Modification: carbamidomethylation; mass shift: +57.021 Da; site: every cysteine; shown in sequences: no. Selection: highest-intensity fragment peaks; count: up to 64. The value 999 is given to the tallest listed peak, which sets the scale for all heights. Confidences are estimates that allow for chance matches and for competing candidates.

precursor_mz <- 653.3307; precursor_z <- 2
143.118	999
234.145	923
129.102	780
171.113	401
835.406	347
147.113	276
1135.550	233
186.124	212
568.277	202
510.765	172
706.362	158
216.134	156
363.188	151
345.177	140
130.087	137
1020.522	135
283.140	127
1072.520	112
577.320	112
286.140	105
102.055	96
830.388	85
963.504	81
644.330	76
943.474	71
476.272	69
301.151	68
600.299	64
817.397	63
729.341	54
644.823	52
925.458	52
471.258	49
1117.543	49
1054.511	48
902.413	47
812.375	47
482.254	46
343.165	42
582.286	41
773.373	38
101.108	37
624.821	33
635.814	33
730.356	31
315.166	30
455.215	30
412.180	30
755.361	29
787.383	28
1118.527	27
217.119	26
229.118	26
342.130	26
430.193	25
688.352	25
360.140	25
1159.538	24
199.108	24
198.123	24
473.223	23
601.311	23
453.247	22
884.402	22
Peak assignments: a2 (143.118); y2 (234.145); y1-H2O (129.102); b2 (171.113); y7 (835.406); y1 (147.113); y10 (1135.550); GK internal (186.124); y10^2+ (568.277); y9^2+ (510.765); y6 (706.362); y2-H2O (216.134); y3 (363.188); y3-H2O (345.177); y1-NH3 (130.087); y9 (1020.522); b10 (1072.520); y5 (577.320); b3 (286.140); imm E (102.055); b8 (830.388); y8 (963.504); precursor-H2O^2+ (644.330); b9 (943.474); y4 (476.272); DGK internal (301.151); b6 (600.299); y7-H2O (817.397); b7 (729.341); precursor-NH3^2+ (644.823); b9-H2O (925.458); b5 (471.258); y10-H2O (1117.543); b10-H2O (1054.511); b8-H2O (812.375); y8^2+ (482.254); b4 (343.165); b6-H2O (582.286); imm K (101.108); y11^2+ (624.821); a4 (315.166); y10-NH3 (1118.527); y2-NH3 (217.119); LD internal (229.118); EET-H2O internal (342.130); DGKE internal (430.193); y6-H2O (688.352); EET internal (360.140); b11 (1159.538); EETL internal (473.223); b5-H2O (453.247)
Shortlist:
* GLDGKEETLESK, very strong
Mods: none; Calculated mass: 1304.6460 Da; Matched intensity: 94%; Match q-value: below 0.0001; Protein match: Dihydrolipoyl dehydrogenase (LtaPh_3235200, A0A640KRD1); Location: 136-147; Stretches of unproven order: none

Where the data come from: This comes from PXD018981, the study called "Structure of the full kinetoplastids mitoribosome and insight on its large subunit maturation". Organisms in this study: Leishmania tarentolae and Trypanosoma cruzi cruzi. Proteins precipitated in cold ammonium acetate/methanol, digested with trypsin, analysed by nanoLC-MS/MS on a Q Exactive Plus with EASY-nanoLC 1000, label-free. Peptides were generated by digestion with trypsin.